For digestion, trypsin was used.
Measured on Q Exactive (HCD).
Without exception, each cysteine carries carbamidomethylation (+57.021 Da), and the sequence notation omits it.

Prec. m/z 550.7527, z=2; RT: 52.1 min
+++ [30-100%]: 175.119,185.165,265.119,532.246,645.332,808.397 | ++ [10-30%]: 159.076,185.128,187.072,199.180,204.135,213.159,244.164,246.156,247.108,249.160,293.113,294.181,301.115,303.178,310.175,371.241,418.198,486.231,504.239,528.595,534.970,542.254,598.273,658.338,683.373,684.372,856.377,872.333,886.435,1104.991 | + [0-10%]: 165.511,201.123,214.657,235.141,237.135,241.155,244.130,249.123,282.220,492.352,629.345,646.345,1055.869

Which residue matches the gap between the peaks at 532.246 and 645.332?
That is a gap of 113.086, so it matches leucine or isoleucine (L/I) (residue mass 113.084).

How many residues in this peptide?
9 residues.

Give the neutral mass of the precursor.
Result 1099.491 Da; calc: (m/z − 1.00728) × 2.

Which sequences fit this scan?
{"EYYINDAGR": "near certain"}

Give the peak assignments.
175.12 y1+, 265.12 a2+, 293.11 b2+, 301.12 NDA internal, 303.18 y3+, 486.23 y8++, 532.25 y5+, 645.33 y6+, 808.40 y7+